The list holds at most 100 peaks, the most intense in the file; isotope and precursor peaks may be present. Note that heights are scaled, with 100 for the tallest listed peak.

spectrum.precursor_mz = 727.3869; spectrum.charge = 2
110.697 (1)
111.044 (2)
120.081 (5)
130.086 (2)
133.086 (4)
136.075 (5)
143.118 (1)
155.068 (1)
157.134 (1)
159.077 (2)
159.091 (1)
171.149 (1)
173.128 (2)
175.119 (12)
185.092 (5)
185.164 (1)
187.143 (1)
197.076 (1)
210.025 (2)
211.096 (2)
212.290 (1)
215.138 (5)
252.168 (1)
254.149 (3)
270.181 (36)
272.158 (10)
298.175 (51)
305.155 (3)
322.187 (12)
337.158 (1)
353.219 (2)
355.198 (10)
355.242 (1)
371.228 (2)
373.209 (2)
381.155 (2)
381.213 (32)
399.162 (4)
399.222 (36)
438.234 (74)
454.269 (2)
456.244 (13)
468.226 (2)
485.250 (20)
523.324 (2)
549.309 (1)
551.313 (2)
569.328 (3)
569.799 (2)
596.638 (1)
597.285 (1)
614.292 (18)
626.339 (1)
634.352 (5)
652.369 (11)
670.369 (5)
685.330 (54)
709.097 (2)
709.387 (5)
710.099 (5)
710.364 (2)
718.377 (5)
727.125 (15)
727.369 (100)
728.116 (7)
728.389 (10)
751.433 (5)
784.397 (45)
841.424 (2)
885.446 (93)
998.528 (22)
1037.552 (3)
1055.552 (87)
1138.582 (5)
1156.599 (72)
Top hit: (+27.99)-VGLTGLTVAEYFR (confidence 90%)
Modifications: formylation on the N-terminus
Chemical formula: C67H104N16O20
Monoisotopic mass: 1452.7613 Da
Bonds covered: 11 of 12
Annotated peaks: y7 at 885.446, y9 at 1055.552, b5-H2O at 438.234, y10 at 1156.599, y5 at 685.330, b3 at 298.175, y6 at 784.397, a3 at 270.181, b4 at 399.222, b4-H2O at 381.213, y8 at 998.528, y3 at 485.250, y4 at 614.292, b5 at 456.244, y1 at 175.119, y2 at 322.187, b7-H2O at 652.369, int. GLT at 272.158, b2 at 185.092, parent-H2O++ at 718.377, imm. F at 120.081, int. LT at 215.138, b8-H2O at 751.433, imm. Y at 136.075, b7 at 670.369, y10-H2O at 1138.582, b6 at 569.328, int. GLT-H2O at 254.149, int. TGLT at 373.209, y10-H2O++ at 569.799, b6-H2O at 551.313, a4 at 371.228, int. TG at 159.077, y3-NH3 at 468.226, int. LT-CO at 187.143, y11-H2O++ at 626.339

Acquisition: Species of origin: Arabidopsis thaliana. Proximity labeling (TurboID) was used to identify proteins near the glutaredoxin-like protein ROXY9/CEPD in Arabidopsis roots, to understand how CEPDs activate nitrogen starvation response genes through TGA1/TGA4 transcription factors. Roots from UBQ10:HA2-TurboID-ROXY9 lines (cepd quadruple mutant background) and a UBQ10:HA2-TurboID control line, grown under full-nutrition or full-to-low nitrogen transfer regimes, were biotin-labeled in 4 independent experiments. The protease here was trypsin. Instrument used: Q Exactive HF. Multiply charged fragments may be listed at their singly charged m/z, since the data were charge-deconvoluted.